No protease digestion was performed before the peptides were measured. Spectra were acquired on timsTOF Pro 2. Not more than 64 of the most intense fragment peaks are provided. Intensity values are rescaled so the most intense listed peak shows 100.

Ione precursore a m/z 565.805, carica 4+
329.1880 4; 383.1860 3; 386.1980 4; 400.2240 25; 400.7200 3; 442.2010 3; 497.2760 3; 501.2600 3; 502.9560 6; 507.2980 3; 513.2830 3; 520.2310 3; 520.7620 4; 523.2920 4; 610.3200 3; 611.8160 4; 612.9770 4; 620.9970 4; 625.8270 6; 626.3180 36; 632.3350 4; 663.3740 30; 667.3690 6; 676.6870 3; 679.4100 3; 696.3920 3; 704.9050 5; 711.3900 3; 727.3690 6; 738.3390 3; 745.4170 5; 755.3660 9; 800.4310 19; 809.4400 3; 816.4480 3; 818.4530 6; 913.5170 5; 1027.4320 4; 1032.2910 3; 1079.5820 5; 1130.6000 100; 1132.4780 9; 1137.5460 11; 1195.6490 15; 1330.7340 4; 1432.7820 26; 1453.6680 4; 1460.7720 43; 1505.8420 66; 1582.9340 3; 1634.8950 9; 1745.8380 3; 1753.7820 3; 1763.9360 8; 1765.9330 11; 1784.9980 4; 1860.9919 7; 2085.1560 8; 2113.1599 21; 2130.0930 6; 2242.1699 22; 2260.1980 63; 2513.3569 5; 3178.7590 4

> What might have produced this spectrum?
RTAAPEEPERLPLHVRFLE (confidence 99%)

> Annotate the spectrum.
- b3, 329.1880
- b4-NH3, 383.1860
- b4, 400.2240
- y6²⁺, 400.7200
- b5, 497.2760
- y15³⁺, 620.9970
- b11²⁺, 625.8270
- b6, 626.3180
- y5, 663.3740
- b17³⁺, 667.3690
- y11-NH3²⁺, 696.3920
- y11²⁺, 704.9050
- a7, 727.3690
- b7-NH3, 738.3390
- b7, 755.3660
- y6, 800.4310
- y13-NH3²⁺, 809.4400
- y7, 913.5170
- prec²⁺, 1130.6000
- b10, 1137.5460
- a13, 1432.7820
- b13, 1460.7720
- y12, 1505.8420
- y13, 1634.8950
- y14, 1763.9360
- y15, 1860.9919
- a18, 2085.1560
- b18, 2113.1599
- prec, 2260.1980